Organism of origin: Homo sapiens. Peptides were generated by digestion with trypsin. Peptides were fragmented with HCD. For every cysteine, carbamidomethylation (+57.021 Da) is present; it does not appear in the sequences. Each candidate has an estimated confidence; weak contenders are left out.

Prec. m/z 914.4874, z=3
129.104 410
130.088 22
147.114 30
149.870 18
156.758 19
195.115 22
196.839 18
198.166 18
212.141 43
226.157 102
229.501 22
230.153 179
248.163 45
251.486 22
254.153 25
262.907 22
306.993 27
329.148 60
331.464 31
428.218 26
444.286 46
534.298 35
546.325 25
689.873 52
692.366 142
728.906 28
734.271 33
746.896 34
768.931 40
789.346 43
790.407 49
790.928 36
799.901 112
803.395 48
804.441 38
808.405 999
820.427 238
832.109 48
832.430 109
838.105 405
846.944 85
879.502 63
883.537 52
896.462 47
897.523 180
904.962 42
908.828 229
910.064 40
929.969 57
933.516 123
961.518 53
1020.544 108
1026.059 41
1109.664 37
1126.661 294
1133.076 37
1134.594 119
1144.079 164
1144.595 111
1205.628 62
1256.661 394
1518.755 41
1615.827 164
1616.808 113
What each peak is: y1-H2O at 129.104, y1-NH3 at 130.088, y1 at 147.114, internal PP at 195.115, b2-H2O at 212.141, internal KP at 226.157, b2 at 230.153, y2 at 248.163, internal PKSD at 428.218, y5 at 534.298, y7 at 692.366, b14^2 at 768.931, y16-NH3^2 at 799.901, y8-NH3 at 803.395, b15^2 at 804.441, y16^2 at 808.405, y8 at 820.427, y24^3 at 838.105, b8 at 883.537, b17-NH3^2 at 896.462, parent-NH3^3 at 908.828, y18^2 at 929.969, y9 at 933.516, b18^2 at 961.518, y10 at 1020.544, b10 at 1126.661, y11 at 1134.594, y22^2 at 1144.079, y12 at 1205.628, y24^2 at 1256.661, y15 at 1518.755, y16 at 1615.827
Best match: TKPKSDILKDPPSEANSIQSANATTK (0.99)
PTMs: none; Chemical formula: C116H197N33O43; Monoisotopic mass: 2740.4243 Da; Explained intensity: 76%; Bond coverage: 14 of 25; Protein match: RING1 and YY1-binding protein (RYBP, Q8N488); Residues: 111-136; Observed mass: 2740.440 Da